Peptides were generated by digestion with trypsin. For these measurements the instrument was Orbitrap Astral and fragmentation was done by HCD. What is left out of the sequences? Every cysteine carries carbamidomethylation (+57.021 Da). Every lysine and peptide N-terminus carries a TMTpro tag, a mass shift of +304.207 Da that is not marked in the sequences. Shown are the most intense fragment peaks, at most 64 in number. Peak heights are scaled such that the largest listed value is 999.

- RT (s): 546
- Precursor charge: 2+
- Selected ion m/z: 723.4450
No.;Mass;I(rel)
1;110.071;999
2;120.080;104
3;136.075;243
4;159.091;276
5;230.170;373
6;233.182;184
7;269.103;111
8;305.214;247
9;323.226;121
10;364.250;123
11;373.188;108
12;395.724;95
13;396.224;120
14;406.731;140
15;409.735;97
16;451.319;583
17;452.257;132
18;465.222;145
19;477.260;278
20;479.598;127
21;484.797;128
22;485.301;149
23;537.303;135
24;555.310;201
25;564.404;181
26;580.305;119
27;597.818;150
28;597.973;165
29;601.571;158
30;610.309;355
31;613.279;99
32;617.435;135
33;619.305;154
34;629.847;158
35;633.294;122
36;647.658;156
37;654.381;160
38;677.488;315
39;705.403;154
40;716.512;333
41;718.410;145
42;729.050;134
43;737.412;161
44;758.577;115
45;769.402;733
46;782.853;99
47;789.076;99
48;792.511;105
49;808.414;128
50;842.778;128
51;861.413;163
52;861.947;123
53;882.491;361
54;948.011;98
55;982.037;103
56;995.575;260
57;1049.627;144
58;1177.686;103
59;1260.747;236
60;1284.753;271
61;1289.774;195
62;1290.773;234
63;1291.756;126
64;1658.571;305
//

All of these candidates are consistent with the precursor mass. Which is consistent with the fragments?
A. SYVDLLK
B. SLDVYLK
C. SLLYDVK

A fits best.

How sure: 98%
Ions assigned: 136.075 -> imm. Y, 305.214 -> intact tag, 364.250 -> a1, 451.319 -> y1, 537.303 -> b2-H2O, 555.310 -> b2, 564.404 -> y2, 654.381 -> b3, 677.488 -> y3, 769.402 -> b4, 792.511 -> y4, 882.491 -> b5, 995.575 -> b6